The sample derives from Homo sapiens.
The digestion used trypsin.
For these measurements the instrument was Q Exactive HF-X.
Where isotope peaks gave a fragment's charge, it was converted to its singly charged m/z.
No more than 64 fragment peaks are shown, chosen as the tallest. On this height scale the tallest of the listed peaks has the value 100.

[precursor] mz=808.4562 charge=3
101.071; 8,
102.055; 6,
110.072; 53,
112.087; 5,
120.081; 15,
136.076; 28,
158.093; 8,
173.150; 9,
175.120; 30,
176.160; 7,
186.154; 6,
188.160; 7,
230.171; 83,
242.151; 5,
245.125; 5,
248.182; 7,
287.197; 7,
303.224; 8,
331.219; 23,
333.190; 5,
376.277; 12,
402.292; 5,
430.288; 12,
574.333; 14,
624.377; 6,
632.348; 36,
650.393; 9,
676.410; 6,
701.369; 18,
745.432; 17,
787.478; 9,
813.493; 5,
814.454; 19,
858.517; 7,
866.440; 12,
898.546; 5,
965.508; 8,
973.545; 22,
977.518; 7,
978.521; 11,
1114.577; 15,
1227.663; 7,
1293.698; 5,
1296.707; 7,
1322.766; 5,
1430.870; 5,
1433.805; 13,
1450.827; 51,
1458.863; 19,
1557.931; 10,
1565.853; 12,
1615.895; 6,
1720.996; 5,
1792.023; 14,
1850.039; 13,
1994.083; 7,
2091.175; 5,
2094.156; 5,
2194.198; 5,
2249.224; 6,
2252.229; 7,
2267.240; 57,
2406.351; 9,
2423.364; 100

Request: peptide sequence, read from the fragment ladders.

Neutral precursor mass: 2422.347 Da, from m/z 808.4562 at charge 3+.

y series, read from the C-terminus, beginning at water plus a proton (19.018):
y1 175.120: +156.102 = R
y3 333.190: +158.070 = a gap that may be A + S, or G + T (this step gives no order)
y5 574.333: +241.143 = a gap that may be L/I + Q (this step gives no order)
y7 866.440: +292.107 = a gap that may be E + Y (this step gives no order)
y8 965.508: +99.068 = V
y9 1322.766: +357.258 = K(+229.16)
y10 1450.827: +128.061 = Q
y11 1565.853: +115.026 = D
y13 1792.023: +226.170 = a mass that would fit L/I + L/I
y15 1994.083: +202.060 = a gap that may be A + M, or D + S (this step gives no order)
Remaining mass between the last y ion and MH+: 429.27 = a gap that may be L/I + S, or T + V, after taking off the terminal +229.16 (this step gives no order)

From the N-terminus, the b series, with one proton (1.007) as its origin:
b1 331.219: +330.212 = T with the terminal +229.16
b2 430.288: +99.069 = V
b4 632.348: +202.060 = a gap that may be A + M, or D + S (this step gives no order)
b5 745.432: +113.084 = L/I
b6 858.517: +113.085 = L/I
b7 973.545: +115.028 = D
b9 1458.863: +485.318 = a gap that may be K(+229.16) + Q (this step gives no order)
b10 1557.931: +99.068 = V
b11 1720.996: +163.065 = Y
b12 1850.039: +129.043 = E
b14 2091.175: +241.136 = a gap that may be L/I + Q (this step gives no order)
Subtracting water and the last b ion from MH+: 314.17 = an unread stretch

Putting the steps together: [+229.1629]-TV[gap 202.060]LLDQK[+229.1629]VYE[gap 241.136][gap 158.070]R. This is not a full sequence. Leu and Ile weigh the same, so both are written L.

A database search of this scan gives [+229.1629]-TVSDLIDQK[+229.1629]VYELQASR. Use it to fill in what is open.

202.060 Da is SD, whose residues add up to 202.059.
241.136 Da is LQ, whose residues add up to 241.143.
158.070 Da is AS, whose residues add up to 158.069.
Whole peptide: calculated 2422.347 Da, measured 2422.347.

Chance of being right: 0.99
Peak identities: 101.07: immonium Q | 102.06: immonium E | 112.09: immonium R-NH3 | 136.08: immonium Y | 158.09: y_1-NH3 | 175.12: y_1 | 230.17: intact tag | 242.15: int(LQ) | 245.13: y_2-NH3 | 303.22: a_1 | 331.22: b_1 | 333.19: y_3 | 402.29: a_2 | 430.29: b_2 | 574.33: y_5 | 632.35: b_4 | 745.43: b_5 | 858.52: b_6 | 866.44: y_7 | 965.51: y_8 | 973.55: b_7 | 1322.77: y_9 | 1430.87: a_9 | 1433.81: y_10-NH3 | 1450.83: y_10 | 1458.86: b_9 | 1557.93: b_10 | 1565.85: y_11 | 1721.00: b_11 | 1792.02: y_13 | 1850.04: b_12 | 1994.08: y_15 | 2091.18: b_14 | 2423.36: precursor